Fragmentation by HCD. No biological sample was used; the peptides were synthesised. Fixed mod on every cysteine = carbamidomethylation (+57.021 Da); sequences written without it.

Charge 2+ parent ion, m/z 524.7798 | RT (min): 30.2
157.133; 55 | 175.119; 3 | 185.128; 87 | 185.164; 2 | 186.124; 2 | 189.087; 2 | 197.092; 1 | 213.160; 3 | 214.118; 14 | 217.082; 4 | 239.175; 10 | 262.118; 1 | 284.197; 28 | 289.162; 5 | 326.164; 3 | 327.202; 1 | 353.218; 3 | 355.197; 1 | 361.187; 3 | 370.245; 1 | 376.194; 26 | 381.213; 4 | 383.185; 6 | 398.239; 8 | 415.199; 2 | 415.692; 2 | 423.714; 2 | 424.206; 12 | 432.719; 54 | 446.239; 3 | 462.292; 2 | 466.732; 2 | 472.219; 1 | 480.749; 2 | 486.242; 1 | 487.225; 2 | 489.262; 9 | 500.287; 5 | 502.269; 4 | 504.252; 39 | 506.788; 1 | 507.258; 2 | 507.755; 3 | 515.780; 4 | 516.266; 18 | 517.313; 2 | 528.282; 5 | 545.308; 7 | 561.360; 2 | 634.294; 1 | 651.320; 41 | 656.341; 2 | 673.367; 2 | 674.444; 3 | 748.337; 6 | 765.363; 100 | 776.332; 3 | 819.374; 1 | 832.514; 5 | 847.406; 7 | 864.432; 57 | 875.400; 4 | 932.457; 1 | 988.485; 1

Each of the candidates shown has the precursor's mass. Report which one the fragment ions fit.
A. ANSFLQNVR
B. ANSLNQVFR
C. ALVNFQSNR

C, i.e. ALVNFQSNR.

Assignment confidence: 99%
Annotation:
* 157.133 = a2
* 175.119 = y1
* 185.128 = b2
* 185.164 = internal LV-CO
* 186.124 = internal VN-CO
* 213.160 = internal LV
* 214.118 = internal VN
* 262.118 = internal NF
* 284.197 = b3
* 289.162 = y2
* 326.164 = y5(2+)
* 327.202 = internal LVN
* 361.187 = internal VNF
* 370.245 = a4
* 376.194 = y3
* 381.213 = b4-NH3
* 383.185 = y6(2+)
* 398.239 = b4
* 423.714 = y7-H2O(2+)
* 424.206 = y7-NH3(2+)
* 432.719 = y7(2+)
* 480.749 = y8-NH3(2+)
* 486.242 = y4-H2O
* 487.225 = y4-NH3
* 489.262 = y8(2+)
* 504.252 = y4
* 516.266 = precursor-NH3(2+)
* 517.313 = a5
* 528.282 = b5-NH3
* 545.308 = b5
* 634.294 = y5-NH3
* 651.320 = y5
* 656.341 = b6-NH3
* 673.367 = b6
* 748.337 = y6-NH3
* 765.363 = y6
* 847.406 = y7-NH3
* 864.432 = y7